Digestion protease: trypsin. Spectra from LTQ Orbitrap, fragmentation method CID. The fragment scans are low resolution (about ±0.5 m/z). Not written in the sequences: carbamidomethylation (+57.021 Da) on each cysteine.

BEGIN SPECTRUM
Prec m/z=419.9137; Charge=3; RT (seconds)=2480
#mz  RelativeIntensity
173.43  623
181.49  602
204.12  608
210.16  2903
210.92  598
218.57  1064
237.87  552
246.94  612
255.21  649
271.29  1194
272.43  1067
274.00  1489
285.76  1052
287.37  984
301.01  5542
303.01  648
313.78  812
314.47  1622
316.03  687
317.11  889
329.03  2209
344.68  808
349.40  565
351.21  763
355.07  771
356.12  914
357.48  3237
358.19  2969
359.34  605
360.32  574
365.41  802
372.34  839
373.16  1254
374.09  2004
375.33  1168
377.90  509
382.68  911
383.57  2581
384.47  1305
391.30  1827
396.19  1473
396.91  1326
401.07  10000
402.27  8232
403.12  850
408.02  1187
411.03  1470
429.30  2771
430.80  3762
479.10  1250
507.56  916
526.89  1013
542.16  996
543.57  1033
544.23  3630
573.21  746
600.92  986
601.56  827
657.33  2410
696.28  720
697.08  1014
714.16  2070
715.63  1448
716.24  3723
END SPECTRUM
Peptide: FVALLGDLQGPK
ID confidence: 0.99
Could also be: none in contention
Modified residues: none | Elemental formula: C59H96N14O16 | Mass error: +5.1 ppm | Explained intensity: 29% | Bond coverage: 7 of 11 | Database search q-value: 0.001 | Measured neutral mass: 1256.719 Da | Stretches of unproven order: F1-V2, A3-L5, P11-K12
Fragment ions: {"y3": 301.01, "y4": 429.30, "y5": 542.16, "y6": 657.33, "y6++": 329.03, "y7": 714.16, "y7++": 357.48, "b2": 246.94, "b5": 544.23, "b7": 716.24, "b9++": 479.10, "b10++": 507.56, "y7-H2O": 696.28}